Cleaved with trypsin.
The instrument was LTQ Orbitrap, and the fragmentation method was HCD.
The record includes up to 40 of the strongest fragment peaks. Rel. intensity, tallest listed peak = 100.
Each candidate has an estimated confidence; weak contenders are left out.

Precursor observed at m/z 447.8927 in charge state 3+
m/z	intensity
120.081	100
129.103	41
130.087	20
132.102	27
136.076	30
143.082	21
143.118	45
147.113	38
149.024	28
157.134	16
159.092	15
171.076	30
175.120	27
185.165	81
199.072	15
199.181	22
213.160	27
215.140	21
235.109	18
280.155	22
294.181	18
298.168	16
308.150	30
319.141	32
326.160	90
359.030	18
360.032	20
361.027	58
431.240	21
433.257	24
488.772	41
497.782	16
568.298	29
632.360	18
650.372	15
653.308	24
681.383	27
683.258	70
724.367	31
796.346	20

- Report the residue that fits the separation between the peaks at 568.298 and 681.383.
  The gap comes to 113.085. The residue that fits is leucine or isoleucine (L/I), residue mass 113.084.

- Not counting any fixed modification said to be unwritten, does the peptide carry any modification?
  No, none to report.

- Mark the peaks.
  120.081 immonium F, 129.103 y1-18, 130.087 y1-17, 147.113 y1, 199.072 b2-18, 294.181 y2, 431.240 y3, 433.257 y7^2+, 488.772 y8-18^2+, 497.782 y8^2+, 568.298 y4, 681.383 y5

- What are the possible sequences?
  ESMEALIHHFK - 99%

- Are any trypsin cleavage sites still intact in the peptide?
  No missed cleavages.

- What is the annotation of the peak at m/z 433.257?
  The ion y7^2+ accounts for m/z 433.257: the last 7 residues (ALIHHFK), charge 2+.

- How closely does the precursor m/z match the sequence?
  Computed m/z 447.8922, giving +1.2 ppm error.